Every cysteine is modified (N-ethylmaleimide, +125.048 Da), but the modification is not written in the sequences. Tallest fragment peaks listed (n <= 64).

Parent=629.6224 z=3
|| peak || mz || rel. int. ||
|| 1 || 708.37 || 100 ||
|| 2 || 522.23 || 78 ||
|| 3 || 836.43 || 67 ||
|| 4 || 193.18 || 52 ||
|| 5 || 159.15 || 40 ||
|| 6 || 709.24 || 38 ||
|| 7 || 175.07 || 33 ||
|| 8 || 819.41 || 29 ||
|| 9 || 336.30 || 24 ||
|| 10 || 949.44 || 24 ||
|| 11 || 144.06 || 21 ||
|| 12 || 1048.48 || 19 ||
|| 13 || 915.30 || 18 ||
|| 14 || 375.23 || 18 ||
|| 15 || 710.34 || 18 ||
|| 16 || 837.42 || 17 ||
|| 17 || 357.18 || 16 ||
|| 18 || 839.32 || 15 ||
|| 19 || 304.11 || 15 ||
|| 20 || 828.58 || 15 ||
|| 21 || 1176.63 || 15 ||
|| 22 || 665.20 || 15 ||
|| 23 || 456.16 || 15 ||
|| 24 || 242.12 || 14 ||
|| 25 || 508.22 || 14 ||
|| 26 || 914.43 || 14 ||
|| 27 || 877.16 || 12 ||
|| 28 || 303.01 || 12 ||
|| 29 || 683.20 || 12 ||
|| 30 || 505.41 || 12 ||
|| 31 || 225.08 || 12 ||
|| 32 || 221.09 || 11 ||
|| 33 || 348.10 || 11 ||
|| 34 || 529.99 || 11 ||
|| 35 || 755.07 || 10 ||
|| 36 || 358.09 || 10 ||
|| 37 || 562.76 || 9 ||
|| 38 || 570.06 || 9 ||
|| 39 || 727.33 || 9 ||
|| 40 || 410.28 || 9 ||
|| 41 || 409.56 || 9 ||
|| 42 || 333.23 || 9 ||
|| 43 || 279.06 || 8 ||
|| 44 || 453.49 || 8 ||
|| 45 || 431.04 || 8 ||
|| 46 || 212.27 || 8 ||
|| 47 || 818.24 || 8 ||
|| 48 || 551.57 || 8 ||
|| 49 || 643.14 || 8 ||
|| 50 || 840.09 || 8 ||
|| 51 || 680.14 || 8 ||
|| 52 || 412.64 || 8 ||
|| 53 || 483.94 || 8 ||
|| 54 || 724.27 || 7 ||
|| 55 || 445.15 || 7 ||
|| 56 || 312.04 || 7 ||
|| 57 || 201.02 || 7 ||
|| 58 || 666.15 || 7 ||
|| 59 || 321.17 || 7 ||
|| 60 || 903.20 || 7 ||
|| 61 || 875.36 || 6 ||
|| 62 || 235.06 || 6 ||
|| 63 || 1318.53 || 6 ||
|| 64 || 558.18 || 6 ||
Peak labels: y1 +R = 175.07; y2 +E = 304.11; y3 +A = 375.23; y4 +F = 522.23; y5 +W = 708.37; y6 +Q = 836.43; y7 +L = 949.44; y8 +V = 1048.48; y9 +Q = 1176.63; y13++ = 915.30; b2 +GY = 221.09; b4++ +DF = 242.12; b6 +CQ = 839.32; y3-H2O = 357.18; y6-NH3 = 819.41; a2 = 193.18; b10++ or a5 = 683.20; imm(W) = 159.15; y5 13C = 709.24; y6 13C = 837.42
Peptide call: GYDFCQVLQWFAER [0.99]
Modified residues: only the fixed ones
Chemical formula: C88H119N21O24S
Precursor mass error: -0.2 ppm
Matched intensity: 59%
Cleavages seen: 12 of 13
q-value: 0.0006
Neutral mass: 1885.845 Da

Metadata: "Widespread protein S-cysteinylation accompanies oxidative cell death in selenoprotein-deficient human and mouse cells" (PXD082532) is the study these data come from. Organisms in this study: Homo sapiens and Mus musculus. Sample conditions: extract: in-gel tryptic digest. Proteolysis: trypsin. Fragment spectra were generated by HCD and measured on Orbitrap Fusion Lumos. Expect fragment mass errors of up to 0.5 m/z.